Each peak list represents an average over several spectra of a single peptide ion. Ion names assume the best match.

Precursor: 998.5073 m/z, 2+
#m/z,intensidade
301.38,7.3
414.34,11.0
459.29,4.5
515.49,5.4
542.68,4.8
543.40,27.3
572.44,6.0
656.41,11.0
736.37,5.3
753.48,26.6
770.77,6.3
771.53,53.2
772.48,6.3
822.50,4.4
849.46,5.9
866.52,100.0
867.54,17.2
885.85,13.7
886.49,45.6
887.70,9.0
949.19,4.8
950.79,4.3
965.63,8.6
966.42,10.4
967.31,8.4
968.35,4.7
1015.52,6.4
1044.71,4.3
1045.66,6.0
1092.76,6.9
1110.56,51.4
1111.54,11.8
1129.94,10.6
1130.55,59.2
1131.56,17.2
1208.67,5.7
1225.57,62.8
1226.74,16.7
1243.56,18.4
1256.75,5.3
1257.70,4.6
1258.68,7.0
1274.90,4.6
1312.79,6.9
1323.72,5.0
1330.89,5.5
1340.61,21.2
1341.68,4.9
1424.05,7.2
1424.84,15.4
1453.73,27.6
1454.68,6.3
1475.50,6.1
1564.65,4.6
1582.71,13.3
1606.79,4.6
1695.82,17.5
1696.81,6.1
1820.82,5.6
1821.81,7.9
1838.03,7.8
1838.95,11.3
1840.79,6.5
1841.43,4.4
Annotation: 301.38 b1 | 414.34 b2 | 515.49 a3 | 543.40 b3 | 656.41 b4 | 736.37 y6-NH3 | 753.48 b5-H2O or y6 | 771.53 b5 | 772.48 b5 isotope | 849.46 y7-NH3 | 866.52 y7 | 867.54 y7 isotope | 886.49 b6 | 1015.52 b7 | 1110.56 y9 | 1111.54 y9 isotope | 1130.55 b8 | 1131.56 b8 isotope | 1208.67 y10-NH3 | 1225.57 y10 | 1226.74 y10 isotope | 1243.56 b9 | 1312.79 b10-H2O | 1323.72 y11-NH3 | 1340.61 y11 | 1341.68 y11 isotope | 1453.73 y12 | 1454.68 y12 isotope | 1564.65 y13-H2O | 1582.71 y13 | 1606.79 b12 | 1695.82 y14 | 1696.81 y14 isotope | 1821.81 b14
Sequence: [TMT6plex]-ALELDDEDISYLTNR 99%
Elemental formula: C83[13C]4H139N20[15N]O32
Calculated monoisotopic mass: 1995.0000 Da
Intensity explained: 77%
Bonds covered: 11 of 14
Residues the ladder does not order: S10-L12, T13-N14

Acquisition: Taxonomy: Zea mays. Ion dissociation was performed by CID. Fragments were measured at unit resolution, so match them within 0.5 m/z.